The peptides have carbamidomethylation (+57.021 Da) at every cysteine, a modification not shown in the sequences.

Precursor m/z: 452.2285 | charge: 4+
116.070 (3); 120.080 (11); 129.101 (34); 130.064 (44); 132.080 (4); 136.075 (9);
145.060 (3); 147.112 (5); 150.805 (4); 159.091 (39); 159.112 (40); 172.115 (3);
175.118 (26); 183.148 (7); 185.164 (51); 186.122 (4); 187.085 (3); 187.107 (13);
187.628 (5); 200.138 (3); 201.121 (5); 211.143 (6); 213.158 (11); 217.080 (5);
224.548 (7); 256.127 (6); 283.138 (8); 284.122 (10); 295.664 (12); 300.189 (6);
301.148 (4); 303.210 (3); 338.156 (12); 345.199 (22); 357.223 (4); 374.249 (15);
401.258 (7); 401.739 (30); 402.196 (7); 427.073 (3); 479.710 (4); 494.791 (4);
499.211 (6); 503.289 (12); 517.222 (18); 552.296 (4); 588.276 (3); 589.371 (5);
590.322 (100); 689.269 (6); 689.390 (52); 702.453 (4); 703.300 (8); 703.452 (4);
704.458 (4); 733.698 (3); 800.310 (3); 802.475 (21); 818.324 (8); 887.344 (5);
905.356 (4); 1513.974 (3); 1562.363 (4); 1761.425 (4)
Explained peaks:
* 175.12 = y1
* 303.21 = y2
* 374.25 = y3
* 187.63 = y3^2
* 503.29 = y4
* 590.32 = y5
* 295.66 = y5^2
* 689.39 = y6
* 345.20 = y6^2
* 802.48 = y7
* 401.74 = y7^2
* 494.79 = y9^2
* 301.15 = b3
* 402.20 = b4
* 517.22 = b5
* 703.30 = b6
* 818.32 = b7
* 905.36 = b8
* 357.22 = y3-NH3
* 283.14 = b3-H2O
* 284.12 = b3-NH3
* 499.21 = b5-H2O
* 800.31 = b7-H2O
* 887.34 = b8-H2O
* 145.06 = a2
* 159.11 = internal SV-CO
* 185.16 = internal VI-CO
* 186.12 = internal GK
* 187.11 = internal SV
* 200.14 = internal AK
* 213.16 = internal VI
* 217.08 = internal TD
* 300.19 = internal SVI
* 159.09 = imm W
Likeliest peptide: DGKTDWDSVIVSEAKR
Probability correct: 90%
Monoisotopic mass: 1804.8955 Da
Precursor error: -5.9 ppm
Explained intensity: 72%
Cleavages seen: 13 of 15

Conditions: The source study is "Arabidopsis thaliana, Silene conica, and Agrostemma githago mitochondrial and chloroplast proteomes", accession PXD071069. Percoll-gradient chloroplasts from rosette leaves; lysis with PreOmics iST buffer, S-trap trypsin digestion; nanoLC (EASY-nLC 1200, Aurora 25 cm C18, 160 min gradient) on Q Exactive HF, positive ESI, data-dependent top-12 MS/MS; label-free quantification. Sample details: organism: Arabidopsis thaliana; strain: Col-0; material: purified chloroplasts from rosette leaves; time: about 9 weeks after sowing; medium: potting mix, short day (10 h light); extract: PreOmics iST lysis, S-trap tryptic digest. The digesting enzyme was trypsin. Mass spectrometer: Q Exactive HF. Fragmentation method: HCD.